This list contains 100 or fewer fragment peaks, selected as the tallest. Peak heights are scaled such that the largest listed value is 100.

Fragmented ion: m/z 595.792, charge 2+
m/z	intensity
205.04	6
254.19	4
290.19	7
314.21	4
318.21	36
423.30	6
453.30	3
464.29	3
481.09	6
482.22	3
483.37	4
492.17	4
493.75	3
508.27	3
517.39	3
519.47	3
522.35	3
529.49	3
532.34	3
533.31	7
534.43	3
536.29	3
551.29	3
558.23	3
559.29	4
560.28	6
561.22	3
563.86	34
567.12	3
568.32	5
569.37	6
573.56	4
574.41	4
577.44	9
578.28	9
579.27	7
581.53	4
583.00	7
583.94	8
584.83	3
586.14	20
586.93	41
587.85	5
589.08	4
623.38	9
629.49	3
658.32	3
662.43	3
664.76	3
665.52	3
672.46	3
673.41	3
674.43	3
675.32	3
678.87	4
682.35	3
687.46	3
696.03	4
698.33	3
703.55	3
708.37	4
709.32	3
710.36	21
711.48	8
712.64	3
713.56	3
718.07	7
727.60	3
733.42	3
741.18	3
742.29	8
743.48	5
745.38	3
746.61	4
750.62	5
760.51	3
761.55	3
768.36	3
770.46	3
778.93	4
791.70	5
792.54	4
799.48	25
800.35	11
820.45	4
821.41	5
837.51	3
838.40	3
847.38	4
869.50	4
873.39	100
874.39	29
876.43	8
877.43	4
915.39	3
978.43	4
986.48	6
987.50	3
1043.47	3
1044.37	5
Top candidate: M(ox)GIYSSLFEK 99%
Calculated monoisotopic mass: 1189.5689 Da | Intensity explained: 42% | Bonds covered: 9 of 9 | Measured neutral mass: 1189.569 Da
Ions assigned: 205.04 (b2) | 290.19 (a3) | 318.21 (b3) | 481.09 (b4) | 536.29 (y4) | 568.32 (b5) | 586.93 (p-H2O++) | 623.38 (y5) | 710.36 (y6) | 711.48 (y6 iso1) | 768.36 (b7) | 873.39 (y7) | 874.39 (y7 iso1) | 915.39 (b8) | 986.48 (y8) | 987.50 (y8 iso1) | 1043.47 (y9) | 1044.37 (b9)

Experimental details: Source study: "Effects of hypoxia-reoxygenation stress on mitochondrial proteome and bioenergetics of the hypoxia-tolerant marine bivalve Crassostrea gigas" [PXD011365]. Sample: Magallana gigas. Sample details: material: gill mitochondria; extract: phosphoprotein-enriched mitochondrial proteins. Enzyme: trypsin. Expect fragment mass errors of up to 0.5 m/z.